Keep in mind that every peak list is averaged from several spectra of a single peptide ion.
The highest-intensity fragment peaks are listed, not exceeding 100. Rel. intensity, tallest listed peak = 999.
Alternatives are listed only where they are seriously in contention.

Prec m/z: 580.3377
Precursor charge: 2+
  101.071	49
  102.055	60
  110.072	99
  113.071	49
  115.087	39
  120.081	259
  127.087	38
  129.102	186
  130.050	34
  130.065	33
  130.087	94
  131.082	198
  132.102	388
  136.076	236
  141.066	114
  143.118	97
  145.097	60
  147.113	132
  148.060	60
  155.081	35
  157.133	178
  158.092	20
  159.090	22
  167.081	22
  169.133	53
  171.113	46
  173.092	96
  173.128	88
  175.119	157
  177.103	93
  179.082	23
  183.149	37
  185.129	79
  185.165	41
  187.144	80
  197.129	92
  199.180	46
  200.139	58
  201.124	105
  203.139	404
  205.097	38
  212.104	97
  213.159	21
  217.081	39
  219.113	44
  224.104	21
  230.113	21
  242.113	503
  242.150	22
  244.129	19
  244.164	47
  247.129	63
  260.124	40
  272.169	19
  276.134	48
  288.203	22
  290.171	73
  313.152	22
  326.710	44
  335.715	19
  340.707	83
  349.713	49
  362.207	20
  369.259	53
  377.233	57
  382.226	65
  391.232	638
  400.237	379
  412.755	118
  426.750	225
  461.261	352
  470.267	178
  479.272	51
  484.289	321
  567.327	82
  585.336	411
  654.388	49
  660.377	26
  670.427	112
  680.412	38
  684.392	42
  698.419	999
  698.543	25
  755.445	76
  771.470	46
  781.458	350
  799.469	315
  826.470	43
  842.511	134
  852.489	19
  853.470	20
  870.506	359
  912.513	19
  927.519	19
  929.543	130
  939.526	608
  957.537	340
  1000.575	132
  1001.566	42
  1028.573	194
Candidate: RIVDTLTASAL (very high)
Share of listed intensity explained: 66% | Backbone bonds with an ion: 8 of 10 | Taxon: Escherichia coli | Residues whose order the peaks leave open: R1-V3
Peak labels: 698.419: b6; 391.232: b7-H2O^2; 939.526: b9-H2O; 242.113: int(TAS-H2O); 585.336: b5; 203.139: y2; 132.102: y1; 400.237: b7^2; 870.506: b8; 781.458: b7-H2O; 957.537: b9; 484.289: b4; 799.469: b7; 426.750: b8-H2O^2; 1028.573: b10; 470.267: b9-H2O^2; 842.511: a8; 1000.575: a10; 929.543: a9; 670.427: a6; 212.104: int(ASA-H2O); 173.092: int(TA); 340.707: b6-H2O^2; 567.327: b5-H2O; 185.129: y2-H2O; 290.171: y3; 145.097: int(TA-CO); 369.259: b3; 479.272: b9^2; 349.713: b6^2; 771.470: a7; 1001.566: a10 isotope; 185.165: int(IV-CO); 260.124: int(TAS); 217.081: int(DT); 680.412: b6-H2O; 155.081: int(TA-H2O); 230.113: int(ASA); 213.159: int(IV); 853.470: b8-NH3; 852.489: b8-H2O

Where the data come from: Origin (species): Escherichia coli. Fragmentation technique: HCD.